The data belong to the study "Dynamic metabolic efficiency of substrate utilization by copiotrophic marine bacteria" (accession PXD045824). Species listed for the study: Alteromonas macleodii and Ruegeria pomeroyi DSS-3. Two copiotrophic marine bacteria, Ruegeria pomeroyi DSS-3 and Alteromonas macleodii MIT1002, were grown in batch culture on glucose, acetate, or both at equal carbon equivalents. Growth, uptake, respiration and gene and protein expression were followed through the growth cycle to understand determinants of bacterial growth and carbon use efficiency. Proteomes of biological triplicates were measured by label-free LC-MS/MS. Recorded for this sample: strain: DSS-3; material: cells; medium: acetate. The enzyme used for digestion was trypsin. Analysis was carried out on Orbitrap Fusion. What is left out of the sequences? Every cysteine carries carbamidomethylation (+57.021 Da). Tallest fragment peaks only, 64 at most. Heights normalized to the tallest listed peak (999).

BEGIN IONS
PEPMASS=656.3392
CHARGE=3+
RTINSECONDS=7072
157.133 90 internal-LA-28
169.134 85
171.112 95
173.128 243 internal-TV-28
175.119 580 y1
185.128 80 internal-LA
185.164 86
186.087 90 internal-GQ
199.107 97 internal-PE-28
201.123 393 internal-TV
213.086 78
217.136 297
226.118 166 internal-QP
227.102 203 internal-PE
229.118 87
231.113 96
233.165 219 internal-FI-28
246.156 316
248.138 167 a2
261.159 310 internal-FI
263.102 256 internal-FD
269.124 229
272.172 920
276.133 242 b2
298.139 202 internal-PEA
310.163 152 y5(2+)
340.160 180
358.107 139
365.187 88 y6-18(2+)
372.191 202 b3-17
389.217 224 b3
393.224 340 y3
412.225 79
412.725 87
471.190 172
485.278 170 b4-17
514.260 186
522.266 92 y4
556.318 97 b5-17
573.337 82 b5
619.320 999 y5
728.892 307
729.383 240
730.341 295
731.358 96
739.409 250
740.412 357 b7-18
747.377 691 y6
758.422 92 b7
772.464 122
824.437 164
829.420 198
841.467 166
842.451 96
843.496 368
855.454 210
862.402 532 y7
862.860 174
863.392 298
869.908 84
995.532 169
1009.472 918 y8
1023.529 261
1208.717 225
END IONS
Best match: QFILAGQTVFDQPEAFR (very strong)
Precursor mass error: +0.5 ppm
Matched intensity: 55%
Cleavages seen: 11 of 16
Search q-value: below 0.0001
Observed mass: 1965.996 Da